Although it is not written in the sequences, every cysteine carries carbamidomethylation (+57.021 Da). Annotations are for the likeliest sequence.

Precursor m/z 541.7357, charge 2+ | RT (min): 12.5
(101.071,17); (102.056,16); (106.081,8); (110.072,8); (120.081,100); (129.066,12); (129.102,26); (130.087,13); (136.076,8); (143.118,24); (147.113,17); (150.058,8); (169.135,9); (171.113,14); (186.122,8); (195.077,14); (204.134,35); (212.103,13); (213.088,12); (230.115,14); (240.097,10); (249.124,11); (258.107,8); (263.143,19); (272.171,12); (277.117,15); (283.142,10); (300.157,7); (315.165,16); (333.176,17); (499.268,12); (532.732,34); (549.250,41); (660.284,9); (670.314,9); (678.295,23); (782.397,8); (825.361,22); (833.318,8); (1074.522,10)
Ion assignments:
147.113  y1
204.134  y2
333.176  y3
549.250  y5
678.295  y6
825.361  y7
258.107  b2
129.102  y1-18
130.087  y1-17
186.122  y2-18
315.165  y3-18
660.284  y6-18
240.097  b2-18
101.071  a1
230.115  a2
532.732  parent-18(2+)
249.124  internal EF-28
277.117  internal EF
102.056  immonium E
120.081  immonium F
Possible peptides:
  QEFESEEGK, firm
Modified residues: none; Elemental formula: C45H67N11O20; Monoisotopic mass: 1081.4564 Da; Precursor error: +0.4 ppm; Share of listed intensity explained: 67%; Bond coverage: 6 of 8; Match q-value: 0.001; Neutral mass: 1081.457 Da

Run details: Cleavage enzyme: trypsin. The spectra come from Q Exactive HF, and fragmentation was by HCD.